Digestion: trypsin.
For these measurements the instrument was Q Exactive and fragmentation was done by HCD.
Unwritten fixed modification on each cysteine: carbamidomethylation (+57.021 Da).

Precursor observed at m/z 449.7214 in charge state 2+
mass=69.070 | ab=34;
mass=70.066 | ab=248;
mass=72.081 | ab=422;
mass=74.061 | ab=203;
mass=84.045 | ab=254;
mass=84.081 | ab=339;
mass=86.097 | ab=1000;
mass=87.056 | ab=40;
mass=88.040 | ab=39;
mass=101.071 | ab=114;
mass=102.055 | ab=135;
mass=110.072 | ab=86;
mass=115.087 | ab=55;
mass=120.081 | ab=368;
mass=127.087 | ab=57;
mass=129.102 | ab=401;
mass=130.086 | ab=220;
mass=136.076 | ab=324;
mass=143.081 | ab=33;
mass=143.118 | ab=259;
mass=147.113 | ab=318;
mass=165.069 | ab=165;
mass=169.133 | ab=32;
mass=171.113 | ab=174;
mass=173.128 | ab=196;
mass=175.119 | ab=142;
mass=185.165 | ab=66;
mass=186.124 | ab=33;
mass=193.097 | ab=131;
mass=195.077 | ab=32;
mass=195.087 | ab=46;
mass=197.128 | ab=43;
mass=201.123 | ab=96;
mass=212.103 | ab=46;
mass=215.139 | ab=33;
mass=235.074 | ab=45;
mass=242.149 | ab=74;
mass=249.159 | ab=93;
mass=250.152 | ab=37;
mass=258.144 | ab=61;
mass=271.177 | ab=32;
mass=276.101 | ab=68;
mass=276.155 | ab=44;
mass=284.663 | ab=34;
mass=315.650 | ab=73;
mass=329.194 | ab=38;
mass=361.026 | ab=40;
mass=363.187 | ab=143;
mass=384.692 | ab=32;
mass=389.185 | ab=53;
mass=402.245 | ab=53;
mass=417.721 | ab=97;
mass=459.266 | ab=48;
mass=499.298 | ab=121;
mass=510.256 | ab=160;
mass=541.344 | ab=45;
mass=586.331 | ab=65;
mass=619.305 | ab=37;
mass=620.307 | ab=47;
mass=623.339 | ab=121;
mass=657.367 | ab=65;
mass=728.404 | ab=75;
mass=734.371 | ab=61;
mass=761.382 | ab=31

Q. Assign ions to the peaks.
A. y1 at 147.113, y2 at 276.155, y3 at 363.187, y4 at 510.256, y5 at 623.339, b2 at 276.101, b3 at 389.185, y1-H2O at 129.102, y1-NH3 at 130.086, y2-H2O at 258.144, y6-NH3 at 734.371, b2-CH4SO at 212.103, precursor-CH4SO++ at 417.721, imm. E-H2O at 84.045, imm. K-NH3 at 84.081, imm. L/I at 86.097, imm. Q at 101.071, imm. E at 102.055, imm. F at 120.081

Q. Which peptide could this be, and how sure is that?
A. M(ox)QLFSEK (0.99)

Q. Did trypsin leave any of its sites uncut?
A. No.